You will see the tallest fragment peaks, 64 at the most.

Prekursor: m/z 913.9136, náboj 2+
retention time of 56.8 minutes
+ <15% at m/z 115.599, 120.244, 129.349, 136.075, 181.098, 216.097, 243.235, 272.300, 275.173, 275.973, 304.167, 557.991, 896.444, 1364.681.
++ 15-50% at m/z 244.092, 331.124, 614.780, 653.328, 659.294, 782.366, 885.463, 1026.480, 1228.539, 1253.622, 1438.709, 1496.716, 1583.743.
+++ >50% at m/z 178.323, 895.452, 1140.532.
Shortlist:
- NESDQLNMLESYQGAK (confidence 99%)
Calculated monoisotopic mass: 1825.8152 Da; Bond coverage: 9 of 15; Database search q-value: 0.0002; From protein: BY PROTMAP: gi|472586939|gb|EMS24438.1| acetylserotonin o-methyltransferase-like protein [Rhodosporidium toruloides NP11] gi|647394881|emb|CDR36115.1| RHTO0S01e14532g1_1 [Rhodosporidium toruloides] (FGENESH: predicted gene_1.207, A0A0K3CB33); Residues: 128-143; Protein's organism: Rhodotorula toruloides; Observed mass: 1825.813 Da; Order taken from the database: N1-E2, D4-Q5, S11-Q13, G14-K16
Fragment assignments:
275.17: y3
653.33: y6
782.37: y7
895.45: y8
1026.48: y9
1140.53: y10
1253.62: y11
1496.72: y13
1583.74: y14
244.09: b2
331.12: b3
216.10: a2
136.08: imm(Y)

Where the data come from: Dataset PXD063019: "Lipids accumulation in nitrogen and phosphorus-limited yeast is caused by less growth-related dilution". Organisms in this study: Yarrowia lipolytica and Rhodotorula toruloides. Sample details: strain: IFO0880; material: cells; method: label-free data-dependent acquisition, Orbitrap Fusion Lumos. The digesting enzyme was trypsin. The spectra were recorded with HCD fragmentation.